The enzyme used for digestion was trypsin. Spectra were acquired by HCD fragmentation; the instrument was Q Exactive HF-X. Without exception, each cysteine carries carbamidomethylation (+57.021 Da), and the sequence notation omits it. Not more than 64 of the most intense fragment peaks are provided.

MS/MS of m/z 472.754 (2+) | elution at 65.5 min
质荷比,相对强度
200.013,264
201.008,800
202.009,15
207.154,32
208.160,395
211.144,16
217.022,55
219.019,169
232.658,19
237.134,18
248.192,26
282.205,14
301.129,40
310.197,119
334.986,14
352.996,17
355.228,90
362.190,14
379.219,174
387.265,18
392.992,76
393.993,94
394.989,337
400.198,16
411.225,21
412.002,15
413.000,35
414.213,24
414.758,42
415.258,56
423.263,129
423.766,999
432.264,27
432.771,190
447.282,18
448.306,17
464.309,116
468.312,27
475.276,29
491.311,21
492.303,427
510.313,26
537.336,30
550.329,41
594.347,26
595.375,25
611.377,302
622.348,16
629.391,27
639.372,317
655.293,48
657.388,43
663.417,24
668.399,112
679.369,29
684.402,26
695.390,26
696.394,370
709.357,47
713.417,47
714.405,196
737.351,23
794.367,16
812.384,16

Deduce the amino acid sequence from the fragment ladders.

Neutral precursor mass: 943.493 Da, from m/z 472.754 at charge 2+.

y fragments, read from the C-terminus, starting with one water and one proton (19.018):
y 208.160: +189.142 = a gap, not read here
y 355.228: +147.068 = F
y 468.312: +113.084 = L/I
Step from the last y ion to MH+: 476.19 = a gap, not read here

Reading the b ions from the N-terminus, with a proton (1.007) as the start:
b 310.197: +309.190 = a gap, not read here
b 737.351: +427.154 = a gap, not read here
b 794.367: +57.016 = G
Last b ion to whole peptide (MH+, less water): 132.12 = K(+4.03)

b 310.197 plus y 468.312 differs from the neutral mass plus two protons by 167.00 = S(+79.97)

The steps fix [gap 309.190]S[Phospho]LFGK[Label:2H(4)], where a mass stands for residues that they leave open. Read L as L or I.

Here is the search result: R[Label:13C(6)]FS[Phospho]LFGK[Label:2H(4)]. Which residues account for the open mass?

- R[Label:13C(6)]F: calculated 309.190, observed 309.190
Total: 943.493 Da calculated, 943.493 Da from the precursor.

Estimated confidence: 0.95
Ions assigned: 423.766 -> precursor-H3PO4++, 492.303 -> b4-H3PO4, 208.160 -> y2, 696.394 -> b6-H3PO4, 639.372 -> b5-H3PO4, 379.219 -> b3-H3PO4, 310.197 -> b2, 355.228 -> y3, 709.357 -> a5, 537.336 -> y5-H3PO4, 468.312 -> y4, 684.402 -> y6-H3PO4, 737.351 -> b5, 794.367 -> b6, 282.205 -> a2